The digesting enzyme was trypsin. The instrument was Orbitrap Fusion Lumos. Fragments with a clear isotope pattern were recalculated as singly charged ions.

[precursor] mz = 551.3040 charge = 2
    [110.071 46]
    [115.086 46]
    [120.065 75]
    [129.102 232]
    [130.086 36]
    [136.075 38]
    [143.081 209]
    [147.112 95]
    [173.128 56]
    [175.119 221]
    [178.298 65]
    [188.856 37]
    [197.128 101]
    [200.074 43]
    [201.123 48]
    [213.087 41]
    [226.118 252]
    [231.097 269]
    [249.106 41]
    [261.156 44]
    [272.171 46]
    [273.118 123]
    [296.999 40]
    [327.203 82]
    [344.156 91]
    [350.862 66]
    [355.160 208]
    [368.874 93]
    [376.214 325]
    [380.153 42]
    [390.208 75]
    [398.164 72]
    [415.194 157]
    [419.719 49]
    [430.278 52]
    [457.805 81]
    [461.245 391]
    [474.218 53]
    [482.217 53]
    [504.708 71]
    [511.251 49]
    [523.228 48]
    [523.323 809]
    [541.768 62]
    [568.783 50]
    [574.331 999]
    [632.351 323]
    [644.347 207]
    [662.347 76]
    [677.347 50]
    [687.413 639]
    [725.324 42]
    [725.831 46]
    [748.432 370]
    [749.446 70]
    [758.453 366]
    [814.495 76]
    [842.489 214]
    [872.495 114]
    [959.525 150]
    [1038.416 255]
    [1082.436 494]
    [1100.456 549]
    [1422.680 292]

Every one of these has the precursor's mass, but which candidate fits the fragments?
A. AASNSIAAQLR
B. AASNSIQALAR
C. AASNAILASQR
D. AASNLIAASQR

Candidate C, AASNAILASQR. Ion matches (b and y): 6 for A, 7 for B, 11 for C and 8 for D.

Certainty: 99%
Peaks accounted for: 574.331 is y5; 687.413 is y6; 461.245 is y4; 758.453 is y7; 175.119 is y1; 143.081 is b2; 415.194 is b5; 959.525 is y9; 273.118 is int. ASN; 872.495 is y8; 344.156 is b4; 390.208 is y3; 398.164 is b5-17; 511.251 is b6-17; 115.086 is a2